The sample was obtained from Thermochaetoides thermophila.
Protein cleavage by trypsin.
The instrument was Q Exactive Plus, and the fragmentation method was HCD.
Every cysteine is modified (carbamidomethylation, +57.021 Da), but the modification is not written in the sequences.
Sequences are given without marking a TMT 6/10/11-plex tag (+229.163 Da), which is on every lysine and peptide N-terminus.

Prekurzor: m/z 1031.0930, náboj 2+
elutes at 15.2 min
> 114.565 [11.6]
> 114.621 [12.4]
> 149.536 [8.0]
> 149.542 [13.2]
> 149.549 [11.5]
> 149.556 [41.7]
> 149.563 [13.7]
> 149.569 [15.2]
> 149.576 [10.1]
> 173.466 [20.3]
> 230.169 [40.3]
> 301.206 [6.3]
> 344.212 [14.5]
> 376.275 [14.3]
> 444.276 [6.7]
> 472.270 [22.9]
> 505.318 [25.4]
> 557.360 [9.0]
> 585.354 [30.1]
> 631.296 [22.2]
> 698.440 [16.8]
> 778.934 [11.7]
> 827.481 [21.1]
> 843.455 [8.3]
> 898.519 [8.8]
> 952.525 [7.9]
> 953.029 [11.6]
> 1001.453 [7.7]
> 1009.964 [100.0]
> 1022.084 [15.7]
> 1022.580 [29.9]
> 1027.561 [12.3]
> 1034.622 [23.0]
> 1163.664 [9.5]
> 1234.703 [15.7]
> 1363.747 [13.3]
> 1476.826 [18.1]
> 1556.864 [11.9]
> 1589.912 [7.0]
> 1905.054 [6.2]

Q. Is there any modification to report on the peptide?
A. No modification to report.

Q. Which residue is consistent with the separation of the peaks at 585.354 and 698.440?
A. Taking the difference yields 113.086, in agreement with leucine or isoleucine (L/I), residue mass 113.084.

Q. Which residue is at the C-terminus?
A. It is lysine (K).

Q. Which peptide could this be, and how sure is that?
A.
1. NQIIEAEGKDEK (0.99)

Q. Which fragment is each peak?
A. y1 = 376.275, y2 = 505.318, y5 = 1034.622, y6 = 1163.664, y7 = 1234.703, y8 = 1363.747, y9 = 1476.826, y10 = 1589.912, b1 = 344.212, b2 = 472.270, b3 = 585.354, b4 = 698.440, b5 = 827.481, b6 = 898.519, b7 = 1027.561, b10 = 1556.864, b10^2 = 778.934, b11^2 = 843.455, a2 = 444.276, a3 = 557.360, parent-18^2 = 1022.084, parent-17^2 = 1022.580, cleaved tag = 230.169

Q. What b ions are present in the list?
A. b1, b2, b3, b4, b5, b6, b7, b10 and b11.

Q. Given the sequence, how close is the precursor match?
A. Theoretical m/z 1031.0934; mass error -0.4 ppm.

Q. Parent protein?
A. Prohibitin-like protein (CTHT_0041710, G0SAB8, Chaetomium thermophilum), residues 389 to 400.

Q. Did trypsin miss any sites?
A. Yes; the enzyme missed 1, after K9.